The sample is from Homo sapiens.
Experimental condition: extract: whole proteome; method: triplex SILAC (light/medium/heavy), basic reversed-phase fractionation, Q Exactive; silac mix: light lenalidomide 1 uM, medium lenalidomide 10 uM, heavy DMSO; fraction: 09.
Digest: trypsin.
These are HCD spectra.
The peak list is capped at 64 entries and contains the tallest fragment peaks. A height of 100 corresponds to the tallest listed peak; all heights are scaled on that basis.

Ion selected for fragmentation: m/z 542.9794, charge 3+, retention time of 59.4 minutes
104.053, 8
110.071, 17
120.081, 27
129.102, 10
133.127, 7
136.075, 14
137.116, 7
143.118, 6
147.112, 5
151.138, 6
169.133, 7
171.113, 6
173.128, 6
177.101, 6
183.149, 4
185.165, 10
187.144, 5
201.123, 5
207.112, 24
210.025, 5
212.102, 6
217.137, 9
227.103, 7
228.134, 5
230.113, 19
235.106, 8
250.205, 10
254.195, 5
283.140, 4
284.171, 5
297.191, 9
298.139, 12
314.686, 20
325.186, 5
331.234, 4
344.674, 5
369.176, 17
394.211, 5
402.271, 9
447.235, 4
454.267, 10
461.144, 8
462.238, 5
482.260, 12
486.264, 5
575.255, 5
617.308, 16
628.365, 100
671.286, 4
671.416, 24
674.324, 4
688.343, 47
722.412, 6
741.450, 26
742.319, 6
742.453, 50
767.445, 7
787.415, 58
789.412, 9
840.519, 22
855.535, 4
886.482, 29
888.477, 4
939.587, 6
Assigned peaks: imm(M) 104.053, b2-18^2 120.081, y1-18 129.102, int AV-28 143.118, y1 147.112, int AV 171.113, int AAS-18 212.102, int PE 227.103, int AAS 230.113, int PEA 298.139, y6^2 314.686, y3 331.234, b7^2 344.674, int PEAA 369.176, b8^2 394.211, y4 402.271, int PEAAL 482.260, b5 486.264, b6 617.308, y6 628.365, b7 688.343, y7 741.450, b8 787.415, y8 840.519, b9 886.482, y9 939.587
Sequence: KQAASMAVVIPEAALK
Probability: 99%
Modified residues: none
Elemental formula: C72H127N19O21S
Precursor mass error: -0.7 ppm
Bond coverage: 9 of 15
From protein: SEC14-like protein 1 (SEC14L1, Q92503)
Location: 199-214
Organism: Homo sapiens